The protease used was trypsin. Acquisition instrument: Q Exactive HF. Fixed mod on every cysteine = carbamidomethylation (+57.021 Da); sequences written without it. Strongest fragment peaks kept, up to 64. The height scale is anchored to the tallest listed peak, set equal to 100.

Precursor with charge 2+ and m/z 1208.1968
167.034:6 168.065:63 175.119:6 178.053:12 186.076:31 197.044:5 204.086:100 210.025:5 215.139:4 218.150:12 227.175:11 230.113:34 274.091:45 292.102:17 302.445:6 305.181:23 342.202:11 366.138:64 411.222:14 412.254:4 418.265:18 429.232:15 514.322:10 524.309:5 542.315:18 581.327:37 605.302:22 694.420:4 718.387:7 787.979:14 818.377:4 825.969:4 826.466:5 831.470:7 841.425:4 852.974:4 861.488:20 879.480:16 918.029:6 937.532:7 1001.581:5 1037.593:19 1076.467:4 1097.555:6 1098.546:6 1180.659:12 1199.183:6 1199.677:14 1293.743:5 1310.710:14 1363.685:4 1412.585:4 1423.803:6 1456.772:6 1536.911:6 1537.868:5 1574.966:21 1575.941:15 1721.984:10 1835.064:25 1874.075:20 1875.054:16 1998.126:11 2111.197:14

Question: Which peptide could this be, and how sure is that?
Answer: LLDSLPSDTRLVLLNAIYLSAK
How sure: very high, 99%
Other possibilities: none found

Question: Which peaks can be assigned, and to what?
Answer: y2 (218.150); b2 (227.175); y3 (305.181); b3 (342.202); b4-H2O (411.222); LLNA internal (412.254); y4 (418.265); b4 (429.232); a5 (514.322); b5-H2O (524.309); b5 (542.315); y5 (581.327); y6 (694.420); y14++ (787.979); b15++ (825.969); b15++ iso1 (826.466); b8 (841.425); b16-NH3++ (852.974); b16++ (861.488); y8 (879.480); b17++ (918.029); y17++ (937.532); y19++ (1037.593); parent-H2O++ (1199.183); parent-NH3++ (1199.677); b12 (1310.710); b13 (1423.803); b14 (1536.911); y14 (1574.966); b16 (1721.984); b17 (1835.064); y17 (1874.075); b18 (1998.126); b19 (2111.197)

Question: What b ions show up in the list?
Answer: b2, b3, b4, b5, b8, b12, b13, b14, b15, b16, b17, b18 and b19.

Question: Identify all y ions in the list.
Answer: y2, y3, y4, y5, y6, y8, y14, y17 and y19.

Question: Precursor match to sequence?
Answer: Calculated m/z 1208.1965 implies an error of +0.2 ppm.